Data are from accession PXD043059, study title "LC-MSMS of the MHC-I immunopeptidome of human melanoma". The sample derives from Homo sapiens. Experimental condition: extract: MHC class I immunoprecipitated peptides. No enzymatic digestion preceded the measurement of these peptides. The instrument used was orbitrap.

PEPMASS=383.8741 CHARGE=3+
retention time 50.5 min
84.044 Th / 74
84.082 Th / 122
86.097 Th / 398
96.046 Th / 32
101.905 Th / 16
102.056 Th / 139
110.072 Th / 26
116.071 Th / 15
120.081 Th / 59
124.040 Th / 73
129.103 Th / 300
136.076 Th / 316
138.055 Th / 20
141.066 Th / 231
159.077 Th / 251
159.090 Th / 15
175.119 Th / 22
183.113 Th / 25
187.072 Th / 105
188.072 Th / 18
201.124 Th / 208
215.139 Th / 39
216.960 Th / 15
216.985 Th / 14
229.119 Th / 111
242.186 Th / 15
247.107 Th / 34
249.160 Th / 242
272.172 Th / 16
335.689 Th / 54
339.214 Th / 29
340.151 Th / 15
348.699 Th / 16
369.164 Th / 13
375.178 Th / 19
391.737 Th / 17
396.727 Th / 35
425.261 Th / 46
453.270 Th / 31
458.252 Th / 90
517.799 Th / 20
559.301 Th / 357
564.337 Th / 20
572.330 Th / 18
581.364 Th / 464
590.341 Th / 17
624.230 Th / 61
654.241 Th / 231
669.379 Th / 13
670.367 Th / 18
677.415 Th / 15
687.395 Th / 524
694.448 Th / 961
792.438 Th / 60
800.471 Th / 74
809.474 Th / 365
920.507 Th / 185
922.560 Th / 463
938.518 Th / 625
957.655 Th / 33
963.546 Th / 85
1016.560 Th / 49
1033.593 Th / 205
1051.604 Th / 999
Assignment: GEYIKTWRP [confident]
Error: +2.3 ppm
Cleavages seen: 6 of 8
Fragment ions:
- 84.044: imm. E-H2O
- 84.082: imm. K-NH3
- 86.097: imm. L/I
- 102.056: imm. E
- 116.071: y1
- 136.076: imm. Y
- 159.077: a2
- 159.090: imm. W
- 187.072: b2
- 272.172: y2
- 335.689: y5-NH3^2
- 391.737: y6-H2O^2
- 458.252: y3
- 559.301: y4
- 572.330: internal-KTWR
- 669.379: y5-H2O
- 670.367: y5-NH3
- 687.395: y5
- 963.546: y7
Probably mixed in: VEIDLRHRI, 3+, precursor 384.23. Ions: b2 229.119, y3 425.261, y4 581.364, y5 694.448, y6 809.474, y7 922.560, y8 1051.604